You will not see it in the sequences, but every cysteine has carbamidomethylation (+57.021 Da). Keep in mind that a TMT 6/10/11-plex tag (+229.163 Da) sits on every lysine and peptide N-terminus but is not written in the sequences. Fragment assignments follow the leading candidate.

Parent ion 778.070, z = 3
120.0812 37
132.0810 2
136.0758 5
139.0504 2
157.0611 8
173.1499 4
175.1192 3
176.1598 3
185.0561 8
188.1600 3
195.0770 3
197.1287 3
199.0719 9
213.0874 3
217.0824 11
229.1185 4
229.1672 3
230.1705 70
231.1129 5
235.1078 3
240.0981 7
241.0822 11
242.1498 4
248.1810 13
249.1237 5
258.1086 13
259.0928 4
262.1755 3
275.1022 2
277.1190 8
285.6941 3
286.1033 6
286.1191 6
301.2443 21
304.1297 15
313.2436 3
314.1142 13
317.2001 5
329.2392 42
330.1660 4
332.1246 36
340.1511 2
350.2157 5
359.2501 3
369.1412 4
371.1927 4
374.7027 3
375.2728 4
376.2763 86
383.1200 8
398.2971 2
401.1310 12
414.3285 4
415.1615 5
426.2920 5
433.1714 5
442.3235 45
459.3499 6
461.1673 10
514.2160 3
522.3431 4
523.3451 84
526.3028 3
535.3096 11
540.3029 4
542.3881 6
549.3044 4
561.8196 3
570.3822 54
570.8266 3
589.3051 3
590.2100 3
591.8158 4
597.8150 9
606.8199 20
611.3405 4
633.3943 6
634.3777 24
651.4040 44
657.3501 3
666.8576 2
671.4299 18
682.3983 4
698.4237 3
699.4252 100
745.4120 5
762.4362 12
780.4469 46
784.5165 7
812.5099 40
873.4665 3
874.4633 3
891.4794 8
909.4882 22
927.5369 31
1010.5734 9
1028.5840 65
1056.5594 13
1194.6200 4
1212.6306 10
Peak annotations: y1 +K (376.2763) | y2 +F (523.3451) | y2++ (262.1755) | y3 +Q (651.4040) | y4 +E (780.4469) | y5 +E (909.4882) | y6 +F (1056.5594) | b1 +V (329.2392) | b2 +L (442.3235) | b3 +Q (570.3822) | b4 +E (699.4252) | b5 +L (812.5099) | b6 +D (927.5369) | y1-NH3 (359.2501) | y3-H2O (633.3943) | y3-NH3 (634.3777) | y4-H2O (762.4362) | y5-H2O (891.4794) | b4-NH3 (682.3983) | b7-CH4SO (1010.5734) | b9-CH4SO (1212.6306) | a1 (301.2443) | a2 (414.3285) | a3 (542.3881) | a4 (671.4299) | a5 (784.5165) | internal LD (229.1185) | internal QE-H2O (240.0981) | internal EE-H2O (241.0822) | internal LQ (242.1498) | internal FE-CO (249.1237) | internal QE (258.1086) | internal EE (259.0928) | internal FE (277.1190) | internal LQE (371.1927) | Imm-F (120.0812) | intact tag (230.1705)
Possible identities: {"VLQELDM[Oxidation]SDFEEQFK": "90%"}
PTMs: oxidation on M7; Elemental formula: C98[13C]8H164N20[15N]2O34S; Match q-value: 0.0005; Order taken from the database: M7-D9

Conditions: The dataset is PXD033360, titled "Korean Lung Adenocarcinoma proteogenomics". Material from Homo sapiens was analysed. The enzyme used for digestion was trypsin. Recorded with HCD fragmentation (instrument: Q Exactive).